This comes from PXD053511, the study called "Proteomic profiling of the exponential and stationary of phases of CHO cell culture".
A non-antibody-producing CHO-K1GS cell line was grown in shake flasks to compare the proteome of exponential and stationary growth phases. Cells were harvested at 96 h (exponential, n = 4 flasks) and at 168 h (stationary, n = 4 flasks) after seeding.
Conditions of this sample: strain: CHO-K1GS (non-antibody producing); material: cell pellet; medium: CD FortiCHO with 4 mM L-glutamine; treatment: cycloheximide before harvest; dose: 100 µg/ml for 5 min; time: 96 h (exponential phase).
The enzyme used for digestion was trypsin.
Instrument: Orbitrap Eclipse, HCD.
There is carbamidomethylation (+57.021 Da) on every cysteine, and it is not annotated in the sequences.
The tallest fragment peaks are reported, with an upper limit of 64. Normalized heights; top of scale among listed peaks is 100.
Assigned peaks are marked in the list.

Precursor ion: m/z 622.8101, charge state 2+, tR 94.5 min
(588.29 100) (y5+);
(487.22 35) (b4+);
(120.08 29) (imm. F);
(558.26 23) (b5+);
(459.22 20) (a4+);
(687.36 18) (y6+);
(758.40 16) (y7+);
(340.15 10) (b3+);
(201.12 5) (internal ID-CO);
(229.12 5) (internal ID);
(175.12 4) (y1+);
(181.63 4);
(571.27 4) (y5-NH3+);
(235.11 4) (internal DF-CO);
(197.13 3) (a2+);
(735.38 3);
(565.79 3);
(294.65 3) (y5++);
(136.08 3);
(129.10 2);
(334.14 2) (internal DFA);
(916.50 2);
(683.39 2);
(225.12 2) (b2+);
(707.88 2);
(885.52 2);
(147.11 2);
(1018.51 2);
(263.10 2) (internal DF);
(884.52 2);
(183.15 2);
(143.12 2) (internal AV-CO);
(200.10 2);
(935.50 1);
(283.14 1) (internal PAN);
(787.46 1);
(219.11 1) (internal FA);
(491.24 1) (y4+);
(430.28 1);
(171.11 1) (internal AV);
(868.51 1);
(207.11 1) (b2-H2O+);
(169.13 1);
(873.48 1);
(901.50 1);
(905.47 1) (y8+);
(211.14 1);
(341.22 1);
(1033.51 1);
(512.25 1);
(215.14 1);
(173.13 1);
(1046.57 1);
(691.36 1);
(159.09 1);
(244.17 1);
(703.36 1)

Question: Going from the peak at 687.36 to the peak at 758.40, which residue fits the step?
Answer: The residue mass of alanine (A) is 71.04, which matches the gap of 71.04.

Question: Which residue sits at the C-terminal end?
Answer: Arginine, i.e. R.

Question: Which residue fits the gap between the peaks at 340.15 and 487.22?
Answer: A residue mass of 147.07, that of phenylalanine (F), matches the observed gap of 147.07.

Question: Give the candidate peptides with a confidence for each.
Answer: [Gln->pyro-Glu]-QIDFAVPANMR, 99%

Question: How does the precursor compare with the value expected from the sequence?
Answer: Calculation gives m/z 622.8082, hence an error of +3.0 ppm.